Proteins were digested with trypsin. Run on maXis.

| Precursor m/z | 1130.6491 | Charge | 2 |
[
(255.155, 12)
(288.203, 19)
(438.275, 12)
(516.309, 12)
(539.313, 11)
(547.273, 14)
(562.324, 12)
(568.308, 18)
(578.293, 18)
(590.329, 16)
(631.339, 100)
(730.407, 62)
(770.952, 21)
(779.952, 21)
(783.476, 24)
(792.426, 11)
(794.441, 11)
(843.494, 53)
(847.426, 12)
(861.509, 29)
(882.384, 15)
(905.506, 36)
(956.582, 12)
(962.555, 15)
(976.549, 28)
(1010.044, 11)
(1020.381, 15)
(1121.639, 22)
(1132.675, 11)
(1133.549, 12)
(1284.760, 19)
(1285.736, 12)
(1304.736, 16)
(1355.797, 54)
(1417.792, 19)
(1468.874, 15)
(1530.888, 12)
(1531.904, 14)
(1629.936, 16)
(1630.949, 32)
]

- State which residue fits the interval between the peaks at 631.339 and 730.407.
  The step is 99.068; valine (V) has residue mass 99.068 and matches it.

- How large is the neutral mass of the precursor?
  2259.284 Da, from (m/z − 1.00728) × 2.

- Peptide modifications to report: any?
  Yes. Modification(s): cyclisation to pyroglutamate on the N-terminus.

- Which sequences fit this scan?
  (-17.03)-QLINSGPVIASQLLLVDEVIR
Match confidence: 0.99

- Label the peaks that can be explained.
  288.203 y2, 516.309 y4, 631.339 y5, 730.407 y6, 843.494 y7, 956.582 y8, 1284.760 y11, 1355.797 y12, 1468.874 y13, 861.509 y16++, 792.426 b8, 905.506 b9, 976.549 b10, 1304.736 b13, 1417.792 b14, 1530.888 b15, 1629.936 b16, 578.293 b6-H2O, 1121.639 p-H2O++, 1531.904 b15 isotope